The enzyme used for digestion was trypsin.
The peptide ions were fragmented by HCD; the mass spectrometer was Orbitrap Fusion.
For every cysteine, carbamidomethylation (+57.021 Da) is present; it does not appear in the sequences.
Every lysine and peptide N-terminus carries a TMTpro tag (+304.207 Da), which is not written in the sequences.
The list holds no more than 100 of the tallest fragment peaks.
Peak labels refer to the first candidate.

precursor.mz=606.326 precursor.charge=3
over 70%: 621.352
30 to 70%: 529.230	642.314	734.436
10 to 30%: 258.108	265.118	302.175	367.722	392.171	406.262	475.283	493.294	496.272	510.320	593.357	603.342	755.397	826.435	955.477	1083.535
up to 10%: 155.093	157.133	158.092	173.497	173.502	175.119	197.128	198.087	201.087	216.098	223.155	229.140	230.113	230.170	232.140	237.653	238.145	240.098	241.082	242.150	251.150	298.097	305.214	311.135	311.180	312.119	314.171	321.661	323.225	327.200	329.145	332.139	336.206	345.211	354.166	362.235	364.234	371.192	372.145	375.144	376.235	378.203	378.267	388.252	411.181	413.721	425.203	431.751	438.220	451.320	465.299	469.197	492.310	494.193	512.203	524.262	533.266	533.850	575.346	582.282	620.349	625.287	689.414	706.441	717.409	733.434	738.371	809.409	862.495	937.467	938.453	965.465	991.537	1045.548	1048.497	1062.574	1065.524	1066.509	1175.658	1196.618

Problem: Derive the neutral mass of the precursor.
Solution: The calculation (m/z − 1.00728) × 3 returns 1815.956 Da.

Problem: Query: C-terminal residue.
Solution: R, that is, arginine.

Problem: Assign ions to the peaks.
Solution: 621.352 = b3+ | 529.230 = y4+ | 642.314 = y5+ | 734.436 = b4+ | 955.477 = y8+ | 826.435 = y7+ | 755.397 = y6+ | 493.294 = b2+ | 392.171 = y3+ | 406.262 = b1+ | 265.118 = y4++ | 475.283 = b2-H2O+ | 1083.535 = y9+ | 593.357 = a3+ | 258.108 = int. QE | 603.342 = b3-H2O+ | 242.150 = int. QL | 512.203 = y4-NH3+ | 706.441 = a4+ | 175.119 = y1+ | 232.140 = y2+ | 1066.509 = y9-NH3+ | 862.495 = b5+ | 251.150 = int. LH | 298.097 = int. HC | 321.661 = y5++ | 1062.574 = b7+ | 375.144 = y3-NH3+ | 991.537 = b6+ | 1196.618 = y10+ | 305.214 = tag ion | 937.467 = y8-H2O+ | 329.145 = int. QEA | 364.234 = int. LLH | 198.087 = int. SQ-H2O | 201.087 = int. EA | 625.287 = y5-NH3+ | 413.721 = y7++ | 717.409 = b4-NH3+ | 216.098 = int. SQ | 411.181 = int. LHC | 533.266 = y9-H2O++ | 314.171 = int. EAL | 371.192 = int. LQE | 809.409 = y7-NH3+ | 230.113 = int. QE-CO | 223.155 = int. LH-CO | 158.092 = y1-NH3+ | 378.267 = a1+ | 378.203 = y6++ | 240.098 = int. QE-H2O | 1045.548 = b7-NH3+ | 938.453 = y8-NH3+ | 1065.524 = y9-H2O+ | 1175.658 = b8+ | 465.299 = a2+ | 738.371 = y6-NH3+ | 524.262 = int. LLHC | 311.135 = int. QEA-H2O

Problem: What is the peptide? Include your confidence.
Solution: TSQLQEALLHCGR (high)

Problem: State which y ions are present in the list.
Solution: y1, y2, y3, y4, y5, y6, y7, y8, y9 and y10.

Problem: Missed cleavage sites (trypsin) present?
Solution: There are none.

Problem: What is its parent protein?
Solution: Dystonin (Dst, A0A8I5ZQD4), residues 5477 to 5489 (other genes whose proteins hold it: 1).